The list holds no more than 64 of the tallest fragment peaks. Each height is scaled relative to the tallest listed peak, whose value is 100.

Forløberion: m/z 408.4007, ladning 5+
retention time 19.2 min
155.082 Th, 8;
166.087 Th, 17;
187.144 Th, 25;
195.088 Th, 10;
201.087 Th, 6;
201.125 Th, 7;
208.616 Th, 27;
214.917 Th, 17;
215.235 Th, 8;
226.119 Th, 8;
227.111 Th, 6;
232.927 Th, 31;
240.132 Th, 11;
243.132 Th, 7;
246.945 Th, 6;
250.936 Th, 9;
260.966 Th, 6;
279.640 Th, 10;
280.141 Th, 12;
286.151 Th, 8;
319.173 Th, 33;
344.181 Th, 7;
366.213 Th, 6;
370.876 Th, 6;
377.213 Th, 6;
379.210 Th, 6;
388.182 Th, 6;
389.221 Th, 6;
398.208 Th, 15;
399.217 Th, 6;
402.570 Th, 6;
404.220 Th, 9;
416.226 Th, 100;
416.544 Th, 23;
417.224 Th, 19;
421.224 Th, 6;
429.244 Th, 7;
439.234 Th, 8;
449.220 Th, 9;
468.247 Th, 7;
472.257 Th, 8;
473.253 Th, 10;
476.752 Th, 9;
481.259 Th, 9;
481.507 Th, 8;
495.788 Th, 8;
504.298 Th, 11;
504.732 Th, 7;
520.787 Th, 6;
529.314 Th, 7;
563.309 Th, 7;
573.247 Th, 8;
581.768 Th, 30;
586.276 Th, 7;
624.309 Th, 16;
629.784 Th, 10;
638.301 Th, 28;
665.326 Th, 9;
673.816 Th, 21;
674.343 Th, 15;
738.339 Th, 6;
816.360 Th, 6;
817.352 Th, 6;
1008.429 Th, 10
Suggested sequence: NTKESSSHHPGIAEFPSRG, 90%
Mods: none
Elemental formula: C86H132N28O30
Theoretical neutral mass: 2036.9664 Da
Intensity explained: 40%
Backbone bonds with an ion: 7 of 18
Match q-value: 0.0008
Source protein: Fibrinogen alpha chain (FGA, P02671)
Residues: 556-574
Taxon: Homo sapiens
Order not fixed by the main ion series: N1-H9, P10-G11, S17-G19
Matched peaks:
* 416.226 = y4
* 319.173 = y3
* 581.768 = b11++
* 638.301 = b12++
* 208.616 = y4++
* 673.816 = b13++
* 398.208 = y4-H2O
* 1008.429 = b9
* 629.784 = b12-NH3++
* 665.326 = b13-NH3++
* 573.247 = b11-NH3++
* 504.732 = b9++
* 468.247 = internal-PGIAE
* 738.339 = b14++
* 388.182 = b11+++

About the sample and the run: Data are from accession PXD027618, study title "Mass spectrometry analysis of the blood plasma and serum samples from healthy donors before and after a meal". Sampled organism(s): Homo sapiens. Peptides analyzed as is, no protease digest. The mass spectrometer used for acquisition was Q Exactive HF.